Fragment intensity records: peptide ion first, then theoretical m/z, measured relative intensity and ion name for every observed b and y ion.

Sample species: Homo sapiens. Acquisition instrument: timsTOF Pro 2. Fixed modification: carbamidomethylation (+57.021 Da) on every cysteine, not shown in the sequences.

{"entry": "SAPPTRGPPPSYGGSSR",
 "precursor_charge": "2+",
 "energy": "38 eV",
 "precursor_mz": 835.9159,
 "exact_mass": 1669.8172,
 "mz": [454.230, 610.331, 1004.480, 1045.542, 1061.501, 1208.606],
 "intensity": [28, 100, 33, 61, 64, 28],
 "ion": ["b5+", "b6+", "y10+", "b11+", "y11+", "b12+"]}

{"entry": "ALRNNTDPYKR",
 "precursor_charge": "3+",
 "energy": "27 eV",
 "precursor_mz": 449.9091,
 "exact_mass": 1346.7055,
 "mz": [282.169, 285.161, 303.214, 341.230, 393.199, 447.227, 455.272, 466.277, 563.330, 569.315, 587.304, 638.841, 670.363, 678.357, 779.405, 785.390],
 "intensity": [9, 12, 8, 19, 12, 16, 7, 32, 100, 29, 2, 8, 8, 9, 2, 19],
 "ion": ["y4++", "b5++", "y2+", "b3+", "b7++", "y7++", "b4+", "y3+", "y4+", "b5+", "b10++", "y10++", "b6+", "y5+", "y6+", "b7+"]}

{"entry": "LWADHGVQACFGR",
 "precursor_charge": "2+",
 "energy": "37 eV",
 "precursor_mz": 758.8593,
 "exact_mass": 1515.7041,
 "mz": [300.171, 371.208, 379.209, 486.235, 539.240, 610.277, 623.294, 680.315, 738.335, 779.383, 837.404, 894.425, 978.479, 1031.484, 1138.510, 1146.511, 1217.548],
 "intensity": [60, 60, 69, 100, 62, 98, 40, 11, 70, 14, 23, 98, 28, 56, 25, 14, 12],
 "ion": ["b2+", "b3+", "y3+", "b4+", "y4+", "y5+", "b5+", "b6+", "y6+", "b7+", "y7+", "y8+", "b9+", "y9+", "b10+", "y10+", "y11+"]}

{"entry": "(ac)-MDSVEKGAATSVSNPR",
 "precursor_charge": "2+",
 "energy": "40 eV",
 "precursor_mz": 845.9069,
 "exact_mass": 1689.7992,
 "mz": [272.172, 289.085, 376.117, 473.247, 475.186, 572.315, 604.228, 659.347, 760.395, 789.345, 831.432, 860.382, 902.469, 959.490, 1087.585, 1216.628, 1315.696, 1419.642],
 "intensity": [11, 10, 100, 27, 59, 28, 24, 60, 24, 12, 21, 33, 26, 24, 20, 13, 11, 23],
 "ion": ["y2+", "b2+", "b3+", "y4+", "b4+", "y5+", "b5+", "y6+", "y7+", "b7+", "y8+", "b8+", "y9+", "y10+", "y11+", "y12+", "y13+", "b14+"]}